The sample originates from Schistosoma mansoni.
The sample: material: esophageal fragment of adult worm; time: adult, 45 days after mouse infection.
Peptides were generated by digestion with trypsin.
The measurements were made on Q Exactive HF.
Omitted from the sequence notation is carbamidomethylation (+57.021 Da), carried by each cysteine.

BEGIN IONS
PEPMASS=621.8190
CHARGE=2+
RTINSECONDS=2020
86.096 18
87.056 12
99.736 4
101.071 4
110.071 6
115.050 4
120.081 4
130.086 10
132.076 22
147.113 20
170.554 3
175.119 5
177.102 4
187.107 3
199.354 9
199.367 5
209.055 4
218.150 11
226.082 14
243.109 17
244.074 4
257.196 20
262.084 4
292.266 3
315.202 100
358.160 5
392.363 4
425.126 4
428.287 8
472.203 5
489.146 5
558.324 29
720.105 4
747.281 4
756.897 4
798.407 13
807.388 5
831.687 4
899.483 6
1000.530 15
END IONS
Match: NQTNDELLPAK
Est. probability: 99%
Molecular formula: C52H87N15O20
Explained intensity: 57%
Bond coverage: 6 of 10
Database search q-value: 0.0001
Observed mass: 1241.623 Da
Order not shown by the fragments: N1-Q2, N4-L7
Fragment annotation: 315.202 y3; 147.113 y1; 86.096 immonium L/I; 243.109 b2; 1000.530 y9; 226.082 b2-NH3; 87.056 a1; 218.150 y2; 130.086 y1-NH3; 428.287 y4; 899.483 y8; 472.203 int(NDEL); 358.160 int(DEL); 101.071 immonium Q